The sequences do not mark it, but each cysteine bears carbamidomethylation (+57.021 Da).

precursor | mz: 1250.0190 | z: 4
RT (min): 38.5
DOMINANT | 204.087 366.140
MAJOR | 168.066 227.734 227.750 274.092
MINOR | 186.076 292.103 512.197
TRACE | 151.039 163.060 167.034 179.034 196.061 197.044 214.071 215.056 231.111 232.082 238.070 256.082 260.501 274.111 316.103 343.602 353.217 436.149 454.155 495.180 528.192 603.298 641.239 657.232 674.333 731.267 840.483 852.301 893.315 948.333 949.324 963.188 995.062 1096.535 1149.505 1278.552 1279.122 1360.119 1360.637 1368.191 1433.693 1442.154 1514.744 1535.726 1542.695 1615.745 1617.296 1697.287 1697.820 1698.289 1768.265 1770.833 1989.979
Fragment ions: y5 at 603.298, y6 at 674.333, y10 at 1149.505, y11 at 1278.552, b8 at 840.483, b4-H2O at 353.217, oxonium HexNAc-2H2O at 168.066, oxonium HexNAc-H2O at 186.076, oxonium HexNAc at 204.087, oxonium NeuAc-H2O at 274.092, oxonium NeuAc at 292.103, oxonium HexHexNAc at 366.140, oxonium HexHexNAcFuc at 512.197, oxonium Hex2HexNAc at 528.192, oxonium HexHexNAcNeuAc at 657.232, Y1 2+ at 1096.535, Y4 2+ at 1360.119
Peptide call: AVISLLN(HexNAc5Hex6Fuc1NeuAc3)ETMNEAPEETK at M+1 - 0.90
Molecular formula: C199H327N29O115S
Calculated mass: 4995.0352 Da
Intensity explained: 68%
Bond coverage: 4 of 17

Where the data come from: The digest was prepared with trypsin. Peptide fragmentation: HCD.